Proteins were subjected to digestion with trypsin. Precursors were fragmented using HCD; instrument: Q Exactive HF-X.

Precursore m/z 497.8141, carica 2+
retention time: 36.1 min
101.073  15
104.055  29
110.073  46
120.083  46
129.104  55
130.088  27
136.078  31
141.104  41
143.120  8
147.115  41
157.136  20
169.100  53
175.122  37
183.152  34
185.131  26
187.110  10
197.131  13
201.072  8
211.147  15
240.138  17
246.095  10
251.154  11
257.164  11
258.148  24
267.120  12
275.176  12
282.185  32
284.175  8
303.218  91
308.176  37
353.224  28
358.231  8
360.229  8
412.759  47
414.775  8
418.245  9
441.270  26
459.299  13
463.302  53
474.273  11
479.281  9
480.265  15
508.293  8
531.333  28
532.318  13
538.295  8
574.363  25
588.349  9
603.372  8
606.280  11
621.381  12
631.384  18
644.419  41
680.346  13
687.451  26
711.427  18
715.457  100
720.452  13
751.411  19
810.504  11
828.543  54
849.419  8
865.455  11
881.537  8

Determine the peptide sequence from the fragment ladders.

The neutral mass of the precursor (m/z 497.8141, 2+) is 993.614 Da.

We read the y series from the C-terminus, starting from water plus a proton (19.018):
y1 147.115: +128.097 = K
y2 275.176: +128.061 = Q
y? 574.363: +299.187 = an open gap
y? 687.451: +113.088 = L/I
y? 881.537: +194.086 = maybe G + H, or P + P; order not shown
From: last y ion; to: whole peptide (MH+); difference: 113.08 = L/I

b series (read from the N-terminus; start 1.007, a proton):
b? 308.176: +307.169 = an open gap
b? 508.293: +200.117 = maybe L/I + S, or T + V; order not shown
b? 621.381: +113.088 = L/I
b? 720.452: +99.071 = V
Delta (MH+ - H2O - last b): 256.16 = maybe K + Q; order not shown

Between the cleavages of b 508.293 and y 574.363, by the precursor mass: 87.03 = S

From these steps alone: L[194.086 Da]LSLVQK. Mass does not tell L from I, so L stands for either.

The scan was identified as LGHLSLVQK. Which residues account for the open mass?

GH accounts for the 194.086 gap (calc. 194.080).
The whole peptide comes to 993.597 Da, against 993.614 measured.

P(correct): 0.99
Peak annotations: 101.073 (Q immonium), 110.073 (H immonium), 129.104 (y(1)-18), 130.088 (y(1)-17), 143.120 (a(2)), 147.115 (y(1)), 257.164 (y(2)-18), 258.148 (y(2)-17), 275.176 (y(2)), 308.176 (b(3)), 412.759 (y(7)^2+), 441.270 (y(8)^2+), 508.293 (b(5)), 574.363 (y(5)), 603.372 (b(6)-18), 621.381 (b(6)), 687.451 (y(6)), 720.452 (b(7)), 881.537 (y(8))
Further peaks fit a co-eluting peptide: MNYEVNVK (2+, m/z 498.75): 246.095 (b(2)), 360.229 (y(3)), 459.299 (y(4)), 588.349 (y(5)), 751.411 (y(6)), 865.455 (y(7))